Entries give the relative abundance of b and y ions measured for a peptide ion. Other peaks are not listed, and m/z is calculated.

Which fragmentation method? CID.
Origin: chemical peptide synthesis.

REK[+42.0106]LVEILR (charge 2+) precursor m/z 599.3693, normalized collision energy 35
[
175.119: 15.0 [y1]
285.174: 2.0 [b4 2+]
286.151: 7.0 [b2]
288.203: 4.0 [y2]
334.708: 3.0 [b5 2+]
399.229: 5.0 [b6 2+]
401.287: 56.0 [y3]
455.771: 2.0 [b7 2+]
456.257: 5.0 [b3]
512.313: 4.0 [b8 2+]
521.319: 2.0 [y8 2+]
530.330: 8.0 [y4]
569.341: 23.0 [b4]
629.398: 10.0 [y5]
668.409: 21.0 [b5]
742.482: 8.0 [y6]
797.452: 100.0 [b6]
910.536: 44.0 [b7]
912.588: 16.0 [y7]
1023.620: 66.0 [b8]
1041.630: 27.0 [y8]
]

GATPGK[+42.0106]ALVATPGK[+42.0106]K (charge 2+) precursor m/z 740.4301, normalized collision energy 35
[
317.218: 2.0 [y2]
327.166: 1.0 [b4]
371.727: 1.0 [y7 2+]
374.240: 2.0 [y3]
384.188: 1.0 [b5]
463.787: 1.0 [y9 2+]
471.293: 38.0 [y4]
548.840: 3.0 [y10 2+]
554.293: 5.0 [b6]
572.340: 21.0 [y5]
577.351: 2.0 [y11 2+]
582.325: 1.0 [b13 2+]
625.330: 6.0 [b7]
625.877: 100.0 [y12 2+]
643.377: 20.0 [y6]
667.377: 7.0 [b14 2+]
676.401: 24.0 [y13 2+]
711.919: 6.0 [y14 2+]
837.483: 10.0 [b9]
855.530: 10.0 [y8]
908.520: 18.0 [b10]
926.567: 12.0 [y9]
1009.568: 24.0 [b11]
1096.672: 1.0 [y10]
1106.620: 1.0 [b12]
1153.694: 1.0 [y11]
1163.642: 1.0 [b13]
1250.747: 5.0 [y12]
1333.747: 6.0 [b14]
1351.794: 1.0 [y13]
]

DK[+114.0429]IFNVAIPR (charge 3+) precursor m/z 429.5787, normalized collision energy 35
[
193.132: 1.0 [y3 2+]
228.650: 5.0 [y4 2+]
272.172: 22.0 [y2]
278.184: 5.0 [y5 2+]
335.206: 3.0 [y6 2+]
358.172: 6.0 [b2]
366.687: 7.0 [b5 2+]
385.256: 48.0 [y3]
408.740: 5.0 [y7 2+]
416.222: 48.0 [b6 2+]
451.740: 25.0 [b7 2+]
456.293: 100.0 [y4]
465.282: 2.0 [y8 2+]
471.256: 4.0 [b3]
508.282: 7.0 [b8 2+]
555.361: 6.0 [y5]
556.809: 2.0 [b9 2+]
586.351: 1.0 [y9 2+]
618.325: 3.0 [b4]
669.404: 1.0 [y6]
732.367: 15.0 [b5]
816.473: 1.0 [y7]
831.436: 8.0 [b6]
902.473: 2.0 [b7]
929.557: 1.0 [y8]
]

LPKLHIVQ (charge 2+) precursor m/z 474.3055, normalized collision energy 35
[
147.076: 23.0 [y1]
211.144: 6.0 [b2]
246.145: 23.0 [y2]
339.239: 11.0 [b3]
351.737: 4.0 [b6 2+]
359.229: 7.0 [y3]
369.237: 21.0 [y6 2+]
401.271: 34.0 [b7 2+]
417.763: 100.0 [y7 2+]
452.323: 11.0 [b4]
496.288: 8.0 [y4]
589.382: 15.0 [b5]
609.372: 7.0 [y5]
702.466: 36.0 [b6]
737.467: 18.0 [y6]
801.535: 64.0 [b7]
834.520: 11.0 [y7]
]

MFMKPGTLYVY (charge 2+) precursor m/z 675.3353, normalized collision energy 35
[
279.116: 23.0 [b2]
281.150: 17.0 [y2]
410.157: 24.0 [b3]
444.213: 6.0 [y3]
453.732: 2.0 [b8 2+]
535.264: 64.0 [b9 2+]
538.252: 32.0 [b4]
557.297: 3.0 [y4]
584.798: 100.0 [b10 2+]
609.815: 5.0 [y10 2+]
635.304: 1.0 [b5]
658.345: 1.0 [y5]
793.374: 7.0 [b7]
812.419: 45.0 [y7]
906.458: 23.0 [b8]
940.514: 18.0 [y8]
1069.521: 52.0 [b9]
1071.554: 30.0 [y9]
1168.589: 16.0 [b10]
1218.623: 3.0 [y10]
]

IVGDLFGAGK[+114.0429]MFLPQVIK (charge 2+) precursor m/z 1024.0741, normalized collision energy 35
[
359.265: 6.0 [y3]
385.208: 5.0 [b4]
487.324: 6.0 [y4]
498.292: 4.0 [b5]
536.793: 2.0 [b10 2+]
584.377: 100.0 [y5]
609.357: 2.0 [y9 2+]
637.868: 1.0 [y10 2+]
645.361: 8.0 [b6]
673.387: 3.0 [y11 2+]
697.461: 34.0 [y6]
701.897: 3.0 [y12 2+]
702.382: 4.0 [b7]
732.389: 2.0 [b13 2+]
773.419: 12.0 [b8]
775.432: 10.0 [y13 2+]
780.916: 2.0 [b14 2+]
830.441: 5.0 [b9]
831.974: 24.0 [y14 2+]
844.529: 30.0 [y7]
889.487: 7.0 [y15 2+]
894.479: 6.0 [b16 2+]
917.998: 48.0 [y16 2+]
951.021: 6.0 [b17 2+]
967.532: 41.0 [y17 2+]
975.570: 49.0 [y8]
1072.579: 18.0 [b10]
1203.619: 11.0 [b11]
1217.708: 17.0 [y9]
1274.729: 67.0 [y10]
1345.766: 19.0 [y11]
1350.688: 23.0 [b12]
1402.787: 73.0 [y12]
1463.771: 80.0 [b13]
1549.856: 24.0 [y13]
1662.940: 2.0 [y14]
1688.883: 6.0 [b15]
1787.951: 7.0 [b16]
1834.988: 3.0 [y16]
1901.035: 1.0 [b17]
]

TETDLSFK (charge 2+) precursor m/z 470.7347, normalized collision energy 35
[
231.098: 36.0 [b2]
294.181: 1.2 [y2]
332.145: 2.3 [b3]
381.213: 3.5 [y3]
447.172: 2.3 [b4]
494.297: 4.7 [y4]
609.324: 7.0 [y5]
710.372: 100.0 [y6]
839.415: 1.2 [y7]
]

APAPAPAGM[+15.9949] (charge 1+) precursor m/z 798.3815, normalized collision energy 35
[
240.134: 1.0 [b3]
294.112: 1.0 [y3]
337.187: 6.0 [b4]
391.165: 73.0 [y4]
408.224: 12.0 [b5]
462.202: 4.0 [y5]
559.254: 100.0 [y6]
576.314: 13.0 [b7]
630.292: 25.0 [y7]
633.336: 14.0 [b8]
727.344: 4.0 [y8]
]

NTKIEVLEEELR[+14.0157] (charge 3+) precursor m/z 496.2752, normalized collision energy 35
[
189.135: 17.0 [y1]
216.098: 5.0 [b2]
229.142: 1.0 [b4 2+]
280.656: 7.0 [y4 2+]
302.219: 26.0 [y2]
343.198: 9.0 [b6 2+]
344.193: 3.0 [b3]
345.177: 27.0 [y5 2+]
399.740: 54.0 [b7 2+]
401.719: 46.0 [y6 2+]
431.261: 39.0 [y3]
451.253: 9.0 [y7 2+]
457.277: 3.0 [b4]
464.261: 86.0 [b8 2+]
515.774: 2.0 [y8 2+]
528.782: 28.0 [b9 2+]
560.304: 90.0 [y4]
572.316: 5.0 [y9 2+]
586.320: 9.0 [b5]
593.304: 22.0 [b10 2+]
636.364: 15.0 [y10 2+]
649.846: 10.0 [b11 2+]
685.388: 62.0 [b6]
686.888: 18.0 [y11 2+]
689.346: 100.0 [y5]
798.472: 30.0 [b7]
802.430: 7.0 [y6]
927.515: 7.0 [b8]
]

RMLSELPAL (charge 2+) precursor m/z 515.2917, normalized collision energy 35
[
203.139: 1.0 [y2]
300.192: 74.0 [y3]
401.233: 3.0 [b3]
413.276: 7.0 [y4]
414.226: 21.0 [b7 2+]
449.744: 41.0 [b8 2+]
488.265: 1.0 [b4]
617.308: 7.0 [b5]
629.350: 1.0 [y6]
730.392: 100.0 [b6]
898.482: 15.0 [b8]
]

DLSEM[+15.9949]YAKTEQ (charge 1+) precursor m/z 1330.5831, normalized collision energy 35
[
445.193: 1.0 [b4]
505.262: 22.0 [y4]
576.299: 18.0 [y5]
592.228: 4.0 [b5]
739.362: 14.0 [y6]
755.292: 10.0 [b6]
826.329: 31.0 [b7]
886.398: 14.0 [y7]
954.424: 13.0 [b8]
1015.440: 6.0 [y8]
1055.471: 46.0 [b9]
1102.472: 29.0 [y9]
1184.514: 100.0 [b10]
1215.556: 48.0 [y10]
]